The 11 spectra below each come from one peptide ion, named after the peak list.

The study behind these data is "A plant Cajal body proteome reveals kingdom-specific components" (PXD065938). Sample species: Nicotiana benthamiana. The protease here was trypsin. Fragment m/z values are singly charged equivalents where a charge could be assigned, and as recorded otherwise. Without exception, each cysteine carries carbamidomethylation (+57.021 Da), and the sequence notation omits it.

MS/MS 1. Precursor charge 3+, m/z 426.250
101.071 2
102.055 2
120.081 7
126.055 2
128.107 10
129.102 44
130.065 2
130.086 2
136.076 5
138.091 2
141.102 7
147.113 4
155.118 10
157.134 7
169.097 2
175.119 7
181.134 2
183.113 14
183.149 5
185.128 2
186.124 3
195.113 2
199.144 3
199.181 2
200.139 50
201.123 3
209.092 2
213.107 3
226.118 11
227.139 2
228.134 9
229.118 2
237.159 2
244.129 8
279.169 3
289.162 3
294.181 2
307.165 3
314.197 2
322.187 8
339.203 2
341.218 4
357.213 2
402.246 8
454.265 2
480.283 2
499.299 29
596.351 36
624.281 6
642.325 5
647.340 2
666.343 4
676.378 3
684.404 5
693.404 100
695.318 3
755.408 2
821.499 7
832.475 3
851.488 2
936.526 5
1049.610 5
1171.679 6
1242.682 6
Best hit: NLLDKPPPLNR
ID confidence: 99%
Alternative assignments: none close
Matched peaks:
y6 693.40
a2 200.14
y5 596.35
y4 499.30
b2 228.13
int(DK) 244.13
y3 402.25
y1 175.12
y7 821.50
y9 1049.61
y8 936.53
b3 341.22
y2 289.16
y6-NH3 676.38
int(LD-CO) 201.12
int(LDKP) 454.27
int(PP) 195.11
int(LD) 229.12
int(LDK) 357.21

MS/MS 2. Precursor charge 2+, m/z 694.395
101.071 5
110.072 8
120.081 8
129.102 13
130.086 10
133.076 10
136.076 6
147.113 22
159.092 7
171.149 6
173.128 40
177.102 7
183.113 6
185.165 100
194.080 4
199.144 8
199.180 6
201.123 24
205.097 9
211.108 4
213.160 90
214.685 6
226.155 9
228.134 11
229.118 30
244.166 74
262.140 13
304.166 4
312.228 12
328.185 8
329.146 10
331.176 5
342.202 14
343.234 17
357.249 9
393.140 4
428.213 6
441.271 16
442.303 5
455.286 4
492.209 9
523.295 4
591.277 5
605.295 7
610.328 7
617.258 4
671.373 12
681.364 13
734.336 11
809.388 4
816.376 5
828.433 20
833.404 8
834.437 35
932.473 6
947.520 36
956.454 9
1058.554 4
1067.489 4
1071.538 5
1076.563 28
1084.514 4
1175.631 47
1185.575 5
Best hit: IVVELYNDVVPK
ID confidence: 99%
Alternative assignments: none close
Matched peaks:
a2 185.17
b2 213.16
y2 244.17
y10 1175.63
y8 947.52
y7 834.44
int(VE) 229.12
y9 1076.56
int(VE-CO) 201.12
y1 147.11
y3 343.23
b4 441.27
int(VEL) 342.20
y1-H2O 129.10
b3 312.23
y6 671.37
int(NDV) 329.15
y1-NH3 130.09
int(YNDV) 492.21
y2-H2O 226.16
int(VVE) 328.19
int(VV) 199.14
immonium Y 136.08
int(VV-CO) 171.15
int(NDVV) 428.21
y4 442.30
int(VE-H2O) 211.11
int(YND) 393.14
y9-H2O 1058.55

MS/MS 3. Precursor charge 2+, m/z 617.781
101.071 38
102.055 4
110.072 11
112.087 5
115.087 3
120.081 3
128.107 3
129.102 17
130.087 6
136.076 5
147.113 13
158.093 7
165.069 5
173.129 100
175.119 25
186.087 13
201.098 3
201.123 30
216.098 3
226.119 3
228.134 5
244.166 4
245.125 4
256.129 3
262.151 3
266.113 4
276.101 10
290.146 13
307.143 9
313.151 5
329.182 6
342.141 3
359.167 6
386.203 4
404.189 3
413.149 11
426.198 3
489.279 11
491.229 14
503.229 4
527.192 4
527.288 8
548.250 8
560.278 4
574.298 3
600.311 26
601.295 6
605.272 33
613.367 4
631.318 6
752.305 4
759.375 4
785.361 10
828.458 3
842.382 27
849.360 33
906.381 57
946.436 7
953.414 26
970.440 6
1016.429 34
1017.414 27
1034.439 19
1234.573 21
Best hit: TVQGPM(ox)GGPSCK
ID confidence: 99%
Alternative assignments: none close
Matched peaks:
a2 173.13
y9 906.38
immonium Q 101.07
y10-H2O 1016.43
y6 605.27
y8 849.36
b2 201.12
y10-NH3 1017.41
y9-CH4SO 842.38
y10 1034.44
y1-H2O 129.10
y4 491.23
y1 147.11
int(QG) 186.09
y8-CH4SO 785.36
y2 307.14
y5 548.25
int(QG-CO) 158.09
b3 329.18
y10-CH4SO 970.44
y1-NH3 130.09
int(VQ) 228.13
y7 752.31
b4 386.20

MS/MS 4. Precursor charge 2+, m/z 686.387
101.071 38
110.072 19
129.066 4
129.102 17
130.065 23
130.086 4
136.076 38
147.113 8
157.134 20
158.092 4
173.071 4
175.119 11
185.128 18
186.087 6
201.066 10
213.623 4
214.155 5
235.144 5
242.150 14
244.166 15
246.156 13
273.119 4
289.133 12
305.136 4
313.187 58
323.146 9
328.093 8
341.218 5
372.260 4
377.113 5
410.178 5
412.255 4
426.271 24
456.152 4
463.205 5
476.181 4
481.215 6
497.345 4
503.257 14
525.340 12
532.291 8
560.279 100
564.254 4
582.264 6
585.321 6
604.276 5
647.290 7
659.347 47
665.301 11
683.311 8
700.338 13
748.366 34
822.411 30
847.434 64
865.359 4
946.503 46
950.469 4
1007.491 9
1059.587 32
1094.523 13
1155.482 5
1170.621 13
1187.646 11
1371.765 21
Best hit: ALQLVVSECKPK
ID confidence: 99%
Alternative assignments: none close
Matched peaks:
y7 847.43
b3 313.19
y8 946.50
immonium Q 101.07
y6 748.37
y9 1059.59
b4 426.27
precursor 1371.77
a2 157.13
b2 185.13
y1-H2O 129.10
y2 244.17
y10-NH3 1170.62
b5 525.34
y10 1187.65
y4 532.29
y1 147.11
y10-H2O^2 585.32
int(QLV) 341.22
int(SEC) 377.11
y3 372.26
y1-NH3 130.09
a5 497.35
int(VSEC) 476.18

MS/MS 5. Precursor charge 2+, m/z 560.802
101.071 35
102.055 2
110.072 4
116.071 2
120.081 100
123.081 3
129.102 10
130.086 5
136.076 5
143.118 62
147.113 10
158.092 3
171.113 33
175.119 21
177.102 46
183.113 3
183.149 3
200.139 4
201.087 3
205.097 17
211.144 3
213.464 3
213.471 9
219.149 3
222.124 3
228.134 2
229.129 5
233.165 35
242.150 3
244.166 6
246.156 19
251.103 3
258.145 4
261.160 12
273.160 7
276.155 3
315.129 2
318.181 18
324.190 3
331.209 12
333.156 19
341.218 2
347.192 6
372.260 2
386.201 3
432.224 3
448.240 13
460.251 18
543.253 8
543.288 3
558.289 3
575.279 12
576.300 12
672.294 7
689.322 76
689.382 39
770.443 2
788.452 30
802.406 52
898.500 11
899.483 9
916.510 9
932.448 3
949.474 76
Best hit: GFQVLQTAEK
ID confidence: 99%
Alternative assignments: none close
Matched peaks:
immonium F 120.08
a2 177.10
y6 689.38
immonium Q 101.07
y7 788.45
b3 333.16
b2 205.10
y4 448.24
y5 576.30
y8-H2O 898.50
y1 147.11
y1-H2O 129.10
y8 916.51
y8-NH3 899.48
y3 347.19
y1-NH3 130.09
y2-H2O 258.15
b4 432.22
y5-H2O 558.29
y2 276.16
immonium E 102.06
int(QVL) 341.22
y7-H2O 770.44

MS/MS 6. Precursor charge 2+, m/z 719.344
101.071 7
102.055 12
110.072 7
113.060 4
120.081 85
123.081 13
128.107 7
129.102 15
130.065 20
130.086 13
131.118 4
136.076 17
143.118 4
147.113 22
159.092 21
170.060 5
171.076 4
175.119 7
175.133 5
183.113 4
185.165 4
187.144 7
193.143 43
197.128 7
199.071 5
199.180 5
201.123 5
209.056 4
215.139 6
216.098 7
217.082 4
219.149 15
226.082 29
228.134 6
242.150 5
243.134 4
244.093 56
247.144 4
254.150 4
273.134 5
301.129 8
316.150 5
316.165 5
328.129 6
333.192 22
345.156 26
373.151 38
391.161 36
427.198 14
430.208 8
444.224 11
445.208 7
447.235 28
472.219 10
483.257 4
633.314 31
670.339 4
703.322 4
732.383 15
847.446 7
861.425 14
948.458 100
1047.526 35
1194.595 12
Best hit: ENFVSEVWNWK
ID confidence: 99%
Alternative assignments: none close
Matched peaks:
y7 948.46
immonium F 120.08
b2 244.09
b3-H2O 373.15
b3 391.16
y8 1047.53
y4 633.31
b2-H2O 226.08
y3 447.24
y2 333.19
y1 147.11
immonium W 159.09
y5 732.38
int(FV-CO) 219.15
y1-H2O 129.10
y6 861.43
y1-NH3 130.09
a1 102.06
y9 1194.60
b4-H2O 472.22
y3-NH3 430.21
int(WN) 301.13
a2 216.10
int(WN-CO) 273.13
int(SE-H2O) 199.07
int(VSE) 316.15
y2-NH3 316.17
int(FV) 247.14
int(SE) 217.08

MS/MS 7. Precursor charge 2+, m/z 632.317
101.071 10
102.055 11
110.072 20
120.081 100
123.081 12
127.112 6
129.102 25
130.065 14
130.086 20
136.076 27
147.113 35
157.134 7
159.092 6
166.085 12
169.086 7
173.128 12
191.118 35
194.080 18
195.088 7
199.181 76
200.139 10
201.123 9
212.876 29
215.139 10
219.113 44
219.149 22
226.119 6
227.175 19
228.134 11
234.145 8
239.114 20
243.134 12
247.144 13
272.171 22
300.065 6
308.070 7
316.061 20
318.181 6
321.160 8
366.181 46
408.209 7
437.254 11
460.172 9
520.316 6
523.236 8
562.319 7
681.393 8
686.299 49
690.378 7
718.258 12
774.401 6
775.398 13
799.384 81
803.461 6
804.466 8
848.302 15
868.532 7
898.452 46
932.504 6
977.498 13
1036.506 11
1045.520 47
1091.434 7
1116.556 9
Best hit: FAFVLYDSSSK
ID confidence: 99%
Alternative assignments: none close
Matched peaks:
immonium F 120.08
y7 799.38
y6 686.30
y9 1045.52
y8 898.45
b3 366.18
b2 219.11
a2 191.12
y1 147.11
immonium Y 136.08
y1-H2O 129.10
int(FV-CO) 219.15
y1-NH3 130.09
int(FV) 247.14
y10 1116.56
y5 523.24
y2 234.15
y4 408.21
int(AFV) 318.18

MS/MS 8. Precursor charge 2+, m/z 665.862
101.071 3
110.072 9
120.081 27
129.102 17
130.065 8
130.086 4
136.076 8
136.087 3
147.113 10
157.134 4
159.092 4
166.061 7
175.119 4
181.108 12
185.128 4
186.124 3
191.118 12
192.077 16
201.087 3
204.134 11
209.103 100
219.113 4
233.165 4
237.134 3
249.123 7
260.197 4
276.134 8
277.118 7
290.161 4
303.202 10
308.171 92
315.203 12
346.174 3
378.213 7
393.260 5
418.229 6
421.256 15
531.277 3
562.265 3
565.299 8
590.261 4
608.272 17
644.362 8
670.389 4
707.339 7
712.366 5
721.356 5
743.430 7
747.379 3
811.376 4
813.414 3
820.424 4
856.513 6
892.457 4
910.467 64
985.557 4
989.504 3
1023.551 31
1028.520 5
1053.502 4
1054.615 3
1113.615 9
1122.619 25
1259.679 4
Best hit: AHVLPTFFDVGK
ID confidence: 99%
Alternative assignments: none close
Matched peaks:
b2 209.10
b3 308.17
y8 910.47
y9 1023.55
immonium F 120.08
y10 1122.62
y1-H2O 129.10
int(PTFFD) 608.27
b4 421.26
a2 181.11
y2 204.13
y1 147.11
y3 303.20
immonium H 110.07
y5 565.30
int(TF) 249.12
int(PTFFDV) 707.34
y4 418.23
b9 1028.52
a4 393.26
y6 712.37
y1-NH3 130.09
y11 1259.68
b3-H2O 290.16
y8-H2O 892.46
int(HV) 237.13
int(PTF) 346.17
y2-H2O 186.12
y7 813.41

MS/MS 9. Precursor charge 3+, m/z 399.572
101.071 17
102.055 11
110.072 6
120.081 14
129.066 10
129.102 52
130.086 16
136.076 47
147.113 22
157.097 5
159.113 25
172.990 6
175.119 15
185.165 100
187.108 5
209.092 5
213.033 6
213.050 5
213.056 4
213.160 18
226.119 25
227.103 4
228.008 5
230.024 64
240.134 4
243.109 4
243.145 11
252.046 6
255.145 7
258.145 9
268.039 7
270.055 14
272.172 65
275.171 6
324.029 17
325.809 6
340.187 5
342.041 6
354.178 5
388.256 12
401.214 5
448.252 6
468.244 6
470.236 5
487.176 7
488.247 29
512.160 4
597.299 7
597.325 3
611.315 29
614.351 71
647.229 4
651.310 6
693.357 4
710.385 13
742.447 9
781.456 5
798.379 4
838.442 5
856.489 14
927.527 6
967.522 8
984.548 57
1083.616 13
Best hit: LVGANKPELQK
ID confidence: 99%
Alternative assignments: none close
Matched peaks:
a2 185.17
y5 614.35
y9 984.55
y1-H2O 129.10
y1 147.11
b2 213.16
immonium Q 101.07
y1-NH3 130.09
y7 856.49
y10 1083.62
y3 388.26
immonium E 102.06
y6 742.45
y2-NH3 258.15
y9-NH3 967.52
int(PELQ) 468.24
y2 275.17
y8 927.53
int(PEL) 340.19
int(GAN) 243.11
y5-NH3 597.33

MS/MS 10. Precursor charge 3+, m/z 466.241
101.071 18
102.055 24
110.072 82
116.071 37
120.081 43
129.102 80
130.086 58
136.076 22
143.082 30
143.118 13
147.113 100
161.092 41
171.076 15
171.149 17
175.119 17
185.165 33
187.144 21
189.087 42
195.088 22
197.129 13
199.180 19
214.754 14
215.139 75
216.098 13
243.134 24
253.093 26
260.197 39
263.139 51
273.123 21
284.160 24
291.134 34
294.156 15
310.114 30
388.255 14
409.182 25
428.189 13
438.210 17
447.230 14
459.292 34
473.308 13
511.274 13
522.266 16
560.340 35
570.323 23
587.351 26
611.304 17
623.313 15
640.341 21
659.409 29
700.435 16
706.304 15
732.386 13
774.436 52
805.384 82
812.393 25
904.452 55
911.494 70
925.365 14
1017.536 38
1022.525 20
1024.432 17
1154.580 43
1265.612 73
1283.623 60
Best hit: IEDQHDVSGGVLK
ID confidence: 99%
Alternative assignments: none close
Matched peaks:
y1 147.11
immonium H 110.07
y1-H2O 129.10
a2 215.14
y12-H2O 1265.61
y9 911.49
y12 1283.62
y1-NH3 130.09
y8 774.44
y11 1154.58
y2 260.20
y6 560.34
y7 659.41
immonium E 102.06
b2 243.13
y10-NH3 1022.53
immonium Q 101.07
y10-H2O^2 511.27
y5 473.31

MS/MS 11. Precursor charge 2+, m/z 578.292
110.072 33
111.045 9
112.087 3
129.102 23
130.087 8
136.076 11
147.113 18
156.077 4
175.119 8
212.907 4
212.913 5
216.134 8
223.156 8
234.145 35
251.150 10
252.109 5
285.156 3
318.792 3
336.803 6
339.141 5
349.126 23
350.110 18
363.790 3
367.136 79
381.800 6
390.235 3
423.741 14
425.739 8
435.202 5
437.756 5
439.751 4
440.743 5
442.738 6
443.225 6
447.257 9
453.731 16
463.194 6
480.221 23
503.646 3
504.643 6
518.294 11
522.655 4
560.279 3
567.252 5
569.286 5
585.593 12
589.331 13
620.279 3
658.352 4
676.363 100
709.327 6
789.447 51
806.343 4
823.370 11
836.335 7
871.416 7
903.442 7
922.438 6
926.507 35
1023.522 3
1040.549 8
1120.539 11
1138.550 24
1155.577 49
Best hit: DNHISAAGGVSK
ID confidence: 99%
Alternative assignments: none close
Matched peaks:
y8 676.36
b3 367.14
y9 789.45
precursor 1155.58
y10 926.51
y2 234.15
immonium H 110.07
y1-H2O 129.10
b4 480.22
b3-H2O 349.13
y1 147.11
b3-NH3 350.11
y7 589.33
b9 823.37
y6 518.29
int(HI) 251.15
y5 447.26
y11 1040.55
y2-H2O 216.13
y1-NH3 130.09
int(HI-CO) 223.16
b10 922.44
b4-NH3 463.19
b7 709.33
a3 339.14
int(NH) 252.11
precursor-H2O^2 569.29
b5 567.25
b9-NH3 806.34
y8-H2O 658.35
b6-H2O 620.28
y4 390.24
y11-NH3 1023.52
int(AGGV) 285.16